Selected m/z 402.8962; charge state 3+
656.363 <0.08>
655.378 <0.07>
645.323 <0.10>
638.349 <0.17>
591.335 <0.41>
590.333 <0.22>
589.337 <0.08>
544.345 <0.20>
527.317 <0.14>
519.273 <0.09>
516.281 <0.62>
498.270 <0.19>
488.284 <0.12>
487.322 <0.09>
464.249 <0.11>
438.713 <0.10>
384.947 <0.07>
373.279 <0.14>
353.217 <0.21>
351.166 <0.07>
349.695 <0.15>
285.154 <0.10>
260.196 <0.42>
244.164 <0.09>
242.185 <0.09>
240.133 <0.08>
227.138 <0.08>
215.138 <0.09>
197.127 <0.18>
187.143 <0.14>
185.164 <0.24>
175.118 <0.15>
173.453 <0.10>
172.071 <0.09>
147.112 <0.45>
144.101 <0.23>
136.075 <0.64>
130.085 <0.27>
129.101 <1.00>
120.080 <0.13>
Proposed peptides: {"ELKYEGNILK": 0.99}
Elemental formula: C55H91N13O17; Theoretical neutral mass: 1205.6656 Da; Precursor mass error: +1.0 ppm; Cleavages seen: 5 of 9; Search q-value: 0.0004; Protein match: ADP-ribose pyrophosphatase (ABID13_003307, A0A3E2VCA0); Position in protein: 18-27; Protein's organism: Enterocloster citroniae
Fragment annotation:
656.363 <0.08> [y_6-NH3]
655.378 <0.07> [y_6-H2O]
645.323 <0.10> [b_5-H2O]
638.349 <0.17> [n/a]
591.335 <0.41> [n/a]
590.333 <0.22> [n/a]
589.337 <0.08> [n/a]
544.345 <0.20> [y_5]
527.317 <0.14> [y_5-NH3]
519.273 <0.09> [n/a]
516.281 <0.62> [b_4-H2O]
498.270 <0.19> [n/a]
488.284 <0.12> [n/a]
487.322 <0.09> [y_4]
464.249 <0.11> [n/a]
438.713 <0.10> [n/a]
384.947 <0.07> [n/a]
373.279 <0.14> [y_3]
353.217 <0.21> [b_3-H2O]
351.166 <0.07> [n/a]
349.695 <0.15> [n/a]
285.154 <0.10> [internal GNI]
260.196 <0.42> [y_2]
244.164 <0.09> [y_4^2+]
242.185 <0.09> [y_2-H2O]
240.133 <0.08> [n/a]
227.138 <0.08> [n/a]
215.138 <0.09> [a_2]
197.127 <0.18> [n/a]
187.143 <0.14> [y_3^2+]
185.164 <0.24> [n/a]
175.118 <0.15> [n/a]
173.453 <0.10> [n/a]
172.071 <0.09> [internal GN]
147.112 <0.45> [y_1]
144.101 <0.23> [n/a]
136.075 <0.64> [Imm-Y]
130.085 <0.27> [y_1-NH3]
129.101 <1.00> [y_1-H2O]
120.080 <0.13> [n/a]

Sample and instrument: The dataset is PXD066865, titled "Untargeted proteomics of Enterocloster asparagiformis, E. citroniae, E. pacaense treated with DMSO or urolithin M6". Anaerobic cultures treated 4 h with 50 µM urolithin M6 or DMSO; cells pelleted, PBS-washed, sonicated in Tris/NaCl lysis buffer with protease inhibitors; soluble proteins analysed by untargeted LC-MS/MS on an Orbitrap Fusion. The sample: material: cell lysate; treatment: vehicle (DMSO); time: 4 h. The proteins had been digested by trypsin. Acquisition was done on Orbitrap Fusion.